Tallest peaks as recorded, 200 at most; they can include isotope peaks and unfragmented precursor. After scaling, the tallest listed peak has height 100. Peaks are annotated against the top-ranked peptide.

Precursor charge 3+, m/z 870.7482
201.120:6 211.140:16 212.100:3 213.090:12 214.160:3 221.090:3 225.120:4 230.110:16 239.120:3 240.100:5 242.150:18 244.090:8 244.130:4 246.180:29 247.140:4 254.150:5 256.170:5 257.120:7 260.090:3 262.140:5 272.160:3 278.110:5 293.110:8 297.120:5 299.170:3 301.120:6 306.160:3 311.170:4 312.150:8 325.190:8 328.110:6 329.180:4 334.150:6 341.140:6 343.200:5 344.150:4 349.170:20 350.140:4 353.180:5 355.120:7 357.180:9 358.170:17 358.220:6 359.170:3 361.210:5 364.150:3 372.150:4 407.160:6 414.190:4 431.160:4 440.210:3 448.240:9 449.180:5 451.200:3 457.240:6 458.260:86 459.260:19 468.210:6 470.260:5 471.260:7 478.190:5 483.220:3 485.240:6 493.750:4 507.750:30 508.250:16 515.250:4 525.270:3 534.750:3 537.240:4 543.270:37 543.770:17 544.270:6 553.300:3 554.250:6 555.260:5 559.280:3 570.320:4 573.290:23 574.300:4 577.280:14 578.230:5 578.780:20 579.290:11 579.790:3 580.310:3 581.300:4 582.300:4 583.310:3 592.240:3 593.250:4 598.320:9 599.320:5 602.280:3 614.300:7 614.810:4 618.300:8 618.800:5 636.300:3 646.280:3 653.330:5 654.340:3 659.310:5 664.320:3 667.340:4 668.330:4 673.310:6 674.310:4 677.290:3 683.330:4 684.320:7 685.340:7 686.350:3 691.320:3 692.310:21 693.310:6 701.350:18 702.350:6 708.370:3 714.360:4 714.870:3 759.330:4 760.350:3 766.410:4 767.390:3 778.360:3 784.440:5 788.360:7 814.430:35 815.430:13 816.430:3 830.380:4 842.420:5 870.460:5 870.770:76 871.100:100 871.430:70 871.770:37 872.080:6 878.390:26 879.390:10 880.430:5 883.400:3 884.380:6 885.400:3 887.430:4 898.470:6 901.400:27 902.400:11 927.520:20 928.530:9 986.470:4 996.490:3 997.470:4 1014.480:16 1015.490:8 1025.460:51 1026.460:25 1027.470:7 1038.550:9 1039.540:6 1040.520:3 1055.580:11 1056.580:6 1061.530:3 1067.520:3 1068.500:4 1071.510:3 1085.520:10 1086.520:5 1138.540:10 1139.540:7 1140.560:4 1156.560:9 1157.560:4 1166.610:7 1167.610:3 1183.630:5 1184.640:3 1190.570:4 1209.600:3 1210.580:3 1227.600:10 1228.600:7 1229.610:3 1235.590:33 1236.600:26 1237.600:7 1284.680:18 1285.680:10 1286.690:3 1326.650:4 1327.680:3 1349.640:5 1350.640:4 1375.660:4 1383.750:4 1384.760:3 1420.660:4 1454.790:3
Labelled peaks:
| m/z | ion |
|---|---|
| 262.140 | y2 |
| 349.170 | y3 |
| 448.240 | y4 |
| 577.280 | y5 |
| 692.310 | y6 |
| 878.390 | y7 |
| 1025.460 | y8 |
| 1138.540 | y9 |
| 1235.590 | y10 |
| 618.300 | y10^2 |
| 1349.640 | y11 |
| 1420.660 | y12 |
| 885.400 | y15^2 |
| 242.150 | b2 |
| 299.170 | b3 |
| 485.240 | b5 |
| 598.320 | b6 |
| 898.470 | b10 |
| 1061.530 | b11 |
| 1190.570 | b12 |
| 1375.660 | b14 |
| 244.130 | y2-18 |
| 225.120 | b2-17 |
| 468.210 | b5-17 |
| 580.310 | b6-18 |
| 581.300 | b6-17 |
| 667.340 | b7-18 |
| 668.330 | b7-17 |
| 766.410 | b8-18 |
| 767.390 | b8-17 |
| 457.240 | a5 |
| 254.150 | internal-ALS-18 |
| 272.160 | internal-ALS |
| 325.190 | internal-NPI |
| 357.180 | internal-GDAL |
| 364.150 | internal-YEA |
| 372.150 | internal-QGDA |
| 449.180 | internal-FWD |
| 478.190 | internal-YEAN |
| 788.360 | internal-PIFWDE |
| 599.320 | b6 M+1 |
| 618.800 | y10^2 M+1 |
| 693.310 | y6 M+1 |
| 879.390 | y7 M+1 |
| 1026.460 | y8 M+1 |
| 1027.470 | y8 M+2 |
| 1139.540 | y9 M+1 |
| 1236.600 | y10 M+1 |
| 1237.600 | y10 M+2 |
| 1350.640 | y11 M+1 |
Best hit: LQGDALSVGGYEANPIFWDEVSDK
Reliability: 0.99
Mods: none
Formula: C117H172N28O40
Precursor mass error: -2.2 ppm
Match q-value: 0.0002
Protein match: Sarcosine dehydrogenase, mitochondrial (Sardh, Q64380)
Organism: Rattus norvegicus

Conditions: The analysed material came from Rattus norvegicus. Peptides were produced with trypsin as the protease. Measurements were performed with Q Exactive HF-X as the instrument.